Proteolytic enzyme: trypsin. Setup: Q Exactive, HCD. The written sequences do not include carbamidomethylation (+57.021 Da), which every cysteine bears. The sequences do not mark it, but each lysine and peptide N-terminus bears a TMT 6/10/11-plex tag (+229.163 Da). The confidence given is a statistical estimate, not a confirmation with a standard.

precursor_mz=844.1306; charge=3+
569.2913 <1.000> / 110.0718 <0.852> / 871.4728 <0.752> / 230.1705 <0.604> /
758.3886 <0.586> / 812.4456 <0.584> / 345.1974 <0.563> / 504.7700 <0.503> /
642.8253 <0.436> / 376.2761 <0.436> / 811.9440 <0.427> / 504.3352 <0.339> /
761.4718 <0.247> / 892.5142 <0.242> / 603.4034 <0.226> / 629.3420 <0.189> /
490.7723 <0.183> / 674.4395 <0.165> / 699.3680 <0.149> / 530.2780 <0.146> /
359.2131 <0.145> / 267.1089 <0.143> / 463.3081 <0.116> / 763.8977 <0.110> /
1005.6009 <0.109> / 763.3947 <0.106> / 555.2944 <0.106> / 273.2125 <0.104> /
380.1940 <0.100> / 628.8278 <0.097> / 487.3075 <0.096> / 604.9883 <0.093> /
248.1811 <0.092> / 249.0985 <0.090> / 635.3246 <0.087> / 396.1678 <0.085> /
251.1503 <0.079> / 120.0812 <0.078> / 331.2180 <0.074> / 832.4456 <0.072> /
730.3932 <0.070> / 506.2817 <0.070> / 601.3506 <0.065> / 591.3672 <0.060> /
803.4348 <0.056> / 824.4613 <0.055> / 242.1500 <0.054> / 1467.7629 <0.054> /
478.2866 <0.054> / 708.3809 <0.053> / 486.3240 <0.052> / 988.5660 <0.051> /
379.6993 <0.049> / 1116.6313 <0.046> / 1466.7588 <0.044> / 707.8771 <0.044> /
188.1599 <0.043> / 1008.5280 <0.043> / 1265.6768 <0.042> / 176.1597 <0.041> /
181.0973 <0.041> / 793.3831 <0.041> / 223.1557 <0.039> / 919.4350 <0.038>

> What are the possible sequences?
N[+0.9840]GQVELHEFLQLMSAVQK (confidence 0.99)

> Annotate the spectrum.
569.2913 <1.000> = b8^2 / 110.0718 <0.852> = immonium H / 871.4728 <0.752> = b6 / 230.1705 <0.604> = cleaved tag /
758.3886 <0.586> = b5 / 812.4456 <0.584> = n/a / 345.1974 <0.563> = b1 / 504.7700 <0.503> = b7^2 /
642.8253 <0.436> = b9^2 / 376.2761 <0.436> = y1 / 811.9440 <0.427> = n/a / 504.3352 <0.339> = y2 /
761.4718 <0.247> = y5 / 892.5142 <0.242> = y6 / 603.4034 <0.226> = y3 / 629.3420 <0.189> = b4 /
490.7723 <0.183> = n/a / 674.4395 <0.165> = y4 / 699.3680 <0.149> = b10^2 / 530.2780 <0.146> = b3 /
359.2131 <0.145> = n/a / 267.1089 <0.143> = HE internal / 463.3081 <0.116> = n/a / 763.8977 <0.110> = b11^2 M+1 /
1005.6009 <0.109> = y7 / 763.3947 <0.106> = b11^2 / 555.2944 <0.106> = n/a / 273.2125 <0.104> = n/a /
380.1940 <0.100> = ELH internal / 628.8278 <0.097> = n/a / 487.3075 <0.096> = y2-NH3 / 604.9883 <0.093> = n/a /
248.1811 <0.092> = n/a / 249.0985 <0.090> = HE-H2O internal / 635.3246 <0.087> = n/a / 396.1678 <0.085> = n/a /
251.1503 <0.079> = LH internal / 120.0812 <0.078> = immonium F / 331.2180 <0.074> = n/a / 832.4456 <0.072> = n/a /
730.3932 <0.070> = a5 / 506.2817 <0.070> = n/a / 601.3506 <0.065> = a4 / 591.3672 <0.060> = n/a /
803.4348 <0.056> = n/a / 824.4613 <0.055> = n/a / 242.1500 <0.054> = LQ internal / 1467.7629 <0.054> = n/a /
478.2866 <0.054> = n/a / 708.3809 <0.053> = n/a / 486.3240 <0.052> = y2-H2O / 988.5660 <0.051> = y7-NH3 /
379.6993 <0.049> = n/a / 1116.6313 <0.046> = y8-NH3 / 1466.7588 <0.044> = n/a / 707.8771 <0.044> = n/a /
188.1599 <0.043> = n/a / 1008.5280 <0.043> = b7 / 1265.6768 <0.042> = n/a / 176.1597 <0.041> = n/a /
181.0973 <0.041> = n/a / 793.3831 <0.041> = n/a / 223.1557 <0.039> = LH-CO internal / 919.4350 <0.038> = n/a

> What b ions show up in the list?
b1, b3, b4, b5, b6, b7, b8, b9, b10 and b11.

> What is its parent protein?
Glycerol-3-phosphate dehydrogenase, mitochondrial (Gpd2, Q64521), residues 676 to 693.

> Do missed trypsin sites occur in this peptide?
No.